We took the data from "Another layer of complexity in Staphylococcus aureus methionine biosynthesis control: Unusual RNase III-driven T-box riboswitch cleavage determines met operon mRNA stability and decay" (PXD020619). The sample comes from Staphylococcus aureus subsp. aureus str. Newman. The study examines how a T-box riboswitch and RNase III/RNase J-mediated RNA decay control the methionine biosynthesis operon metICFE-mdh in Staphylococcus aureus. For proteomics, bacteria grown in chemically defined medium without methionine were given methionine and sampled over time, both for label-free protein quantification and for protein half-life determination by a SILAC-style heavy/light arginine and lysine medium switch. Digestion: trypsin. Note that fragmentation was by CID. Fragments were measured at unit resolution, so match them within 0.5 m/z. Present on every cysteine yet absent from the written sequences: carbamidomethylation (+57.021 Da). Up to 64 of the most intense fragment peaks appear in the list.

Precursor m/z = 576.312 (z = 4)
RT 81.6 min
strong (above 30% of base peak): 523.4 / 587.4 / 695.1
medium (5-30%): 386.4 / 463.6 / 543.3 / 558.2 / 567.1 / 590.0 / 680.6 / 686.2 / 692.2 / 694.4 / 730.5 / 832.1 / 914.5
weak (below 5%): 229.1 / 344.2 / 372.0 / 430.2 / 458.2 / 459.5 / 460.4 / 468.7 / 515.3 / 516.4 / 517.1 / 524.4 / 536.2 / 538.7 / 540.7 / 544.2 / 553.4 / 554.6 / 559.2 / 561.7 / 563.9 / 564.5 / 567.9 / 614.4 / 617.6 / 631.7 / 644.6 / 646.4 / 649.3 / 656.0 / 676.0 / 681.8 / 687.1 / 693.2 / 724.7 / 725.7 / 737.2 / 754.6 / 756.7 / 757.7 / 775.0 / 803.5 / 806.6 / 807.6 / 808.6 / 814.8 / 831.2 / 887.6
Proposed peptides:
1) CVIGLPGGCPLGPR[+10.0083]PIDQHIK[+8.0142] 99%
Elemental formula: C88[13C]12H166N24[15N]6O27S2
Calculated monoisotopic mass: 2301.2205 Da
Explained intensity: 39%
Bond coverage: 8 of 20
Source protein: UDP-N-acetylglucosamine 1-carboxyvinyltransferase 2 (murA2, P65456)
Protein positions: 110-130
Observed mass: 2301.219 Da
Peaks accounted for:
y12++ 695.1
y16+++ 587.4
y12+++ 463.6
b5 543.3
y12-H2O++ 686.2
y15++ 832.1
y10++ 590.0
b9 914.5
y14++ 803.5
b4 430.2
y13++ 775.0
y11++ 646.4
b5 iso1 544.2